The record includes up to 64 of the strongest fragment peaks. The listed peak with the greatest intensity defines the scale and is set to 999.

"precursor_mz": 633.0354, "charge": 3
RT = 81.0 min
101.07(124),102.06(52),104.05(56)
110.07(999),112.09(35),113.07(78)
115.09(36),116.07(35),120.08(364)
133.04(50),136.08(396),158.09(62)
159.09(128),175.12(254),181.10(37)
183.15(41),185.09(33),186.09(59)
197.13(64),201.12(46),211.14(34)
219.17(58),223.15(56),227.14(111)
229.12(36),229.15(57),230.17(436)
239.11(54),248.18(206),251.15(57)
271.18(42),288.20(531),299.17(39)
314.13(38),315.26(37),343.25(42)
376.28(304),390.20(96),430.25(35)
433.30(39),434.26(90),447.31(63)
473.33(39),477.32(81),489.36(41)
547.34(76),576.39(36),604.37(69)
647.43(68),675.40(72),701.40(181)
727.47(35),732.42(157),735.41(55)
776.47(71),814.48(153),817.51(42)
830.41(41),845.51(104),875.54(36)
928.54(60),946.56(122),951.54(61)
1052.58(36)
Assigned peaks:
immonium Q: 101.07
immonium H: 110.07
immonium R-NH3: 112.09
immonium F: 120.08
y1-NH3: 158.09
y1: 175.12
int(QG): 186.09
int(ID-CO): 201.12
int(HL-CO): 223.15
int(ID): 229.12
whole tag: 230.17
int(TH): 239.11
int(HL): 251.15
y2-NH3: 271.18
y2: 288.20
int(LQG): 299.17
b2: 434.26
b3: 547.34
b4: 675.40
y6: 701.40
b5: 732.42
y7: 814.48
a6: 817.51
b6: 845.51
b7-H2O: 928.54
b7: 946.56
y8: 951.54
y9: 1052.58
Putative peptide: [TMT6plex]-GFLQGLTHLGQIDLR
Estimated confidence: confident
Mods: a TMT 6/10/11-plex tag on the N-terminus
Precursor mass error: +3.1 ppm
Explained intensity: 62%
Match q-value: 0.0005
Organism: Oreochromis niloticus
Measured neutral mass: 1896.084 Da
Peptide ends: one end was not made by the enzyme

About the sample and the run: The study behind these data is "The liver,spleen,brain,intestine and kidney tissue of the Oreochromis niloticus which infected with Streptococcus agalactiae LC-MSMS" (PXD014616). The sample analysed here came from Oreochromis niloticus niloticus. Digestion protease: trypsin. The fragmentation method was HCD, and the measurements were made on Q Exactive.